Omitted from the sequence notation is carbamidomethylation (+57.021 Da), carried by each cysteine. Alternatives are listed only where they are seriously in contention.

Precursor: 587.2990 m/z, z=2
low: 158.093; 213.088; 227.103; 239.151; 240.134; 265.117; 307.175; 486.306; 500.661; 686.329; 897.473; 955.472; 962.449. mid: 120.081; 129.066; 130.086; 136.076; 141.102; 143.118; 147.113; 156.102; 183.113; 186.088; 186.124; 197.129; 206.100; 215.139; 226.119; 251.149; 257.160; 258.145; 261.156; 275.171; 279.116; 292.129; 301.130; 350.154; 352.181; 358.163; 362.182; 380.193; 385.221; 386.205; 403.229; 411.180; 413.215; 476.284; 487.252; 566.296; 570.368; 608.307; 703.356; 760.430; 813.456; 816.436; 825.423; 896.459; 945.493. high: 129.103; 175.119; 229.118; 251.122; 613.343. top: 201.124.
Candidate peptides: {"DIEIHYQQK": "almost certain"}
Modified residues: none
Chemical formula: C52H80N14O17
Calculated mass: 1172.5826 Da
Error: +0.7 ppm
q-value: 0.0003
Observed mass: 1172.583 Da
Order not shown by the fragments: D1-I2
Peaks accounted for: 129.103 (y1-18); 130.086 (y1-17); 136.076 (Y immonium); 147.113 (y1); 201.124 (a2); 229.118 (b2); 251.149 (internal-IH); 257.160 (y2-18); 258.145 (y2-17); 275.171 (y2); 292.129 (internal-YQ); 301.130 (internal-HY); 352.181 (y5^2); 358.163 (b3); 362.182 (internal-EIH-18); 380.193 (internal-EIH); 385.221 (y3-18); 386.205 (y3-17); 403.229 (y3); 566.296 (y4); 608.307 (b5); 686.329 (y5-17); 703.356 (y5); 816.436 (y6); 945.493 (y7)

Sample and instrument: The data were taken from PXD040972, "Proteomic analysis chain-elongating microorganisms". The sample: organism: Clostridium kluyveri-dominated enrichment culture; material: cell pellet; medium: mineral medium. Protein digestion was performed with trypsin. For these measurements the instrument was Q Exactive and fragmentation was done by HCD.